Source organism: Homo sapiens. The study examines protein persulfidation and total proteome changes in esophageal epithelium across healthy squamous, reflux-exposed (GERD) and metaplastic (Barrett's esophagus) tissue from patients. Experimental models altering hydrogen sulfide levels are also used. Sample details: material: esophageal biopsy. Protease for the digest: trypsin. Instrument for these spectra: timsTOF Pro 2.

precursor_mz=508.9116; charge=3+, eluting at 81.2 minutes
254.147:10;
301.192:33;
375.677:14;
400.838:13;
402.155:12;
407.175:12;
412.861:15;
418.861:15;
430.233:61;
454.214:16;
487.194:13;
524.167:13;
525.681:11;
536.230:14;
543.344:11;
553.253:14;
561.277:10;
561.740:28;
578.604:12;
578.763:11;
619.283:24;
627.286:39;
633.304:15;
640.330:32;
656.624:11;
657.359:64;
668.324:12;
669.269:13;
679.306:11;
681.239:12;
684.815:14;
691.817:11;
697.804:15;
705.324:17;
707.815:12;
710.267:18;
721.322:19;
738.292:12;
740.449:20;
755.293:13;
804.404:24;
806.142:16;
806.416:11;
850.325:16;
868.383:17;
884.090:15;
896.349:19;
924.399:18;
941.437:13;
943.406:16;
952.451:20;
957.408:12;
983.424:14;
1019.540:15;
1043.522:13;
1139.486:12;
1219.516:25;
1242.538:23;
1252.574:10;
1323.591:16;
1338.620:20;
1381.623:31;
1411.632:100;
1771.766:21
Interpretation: ISAPNVDFNLEGPK + an aluminium ion in place of three protons (+23.958 Da) (site open)
Posterior probability: 0.90
Protein: Neuroblast differentiation-associated protein AHNAK (AHNAK, Q09666)
Protein positions: 5447-5460
Taxon: Homo sapiens
Measured neutral mass: 1523.713 Da
Fragment ions:
301.192: y3
430.233: y4
657.359: y6
943.406: y8
578.763: y10^2+
627.286: y11^2+
1411.632: y13
721.322: b7
868.383: b8
640.330: y6-17
1139.486: y10-17
697.804: y13-17^2+
254.147: b3-18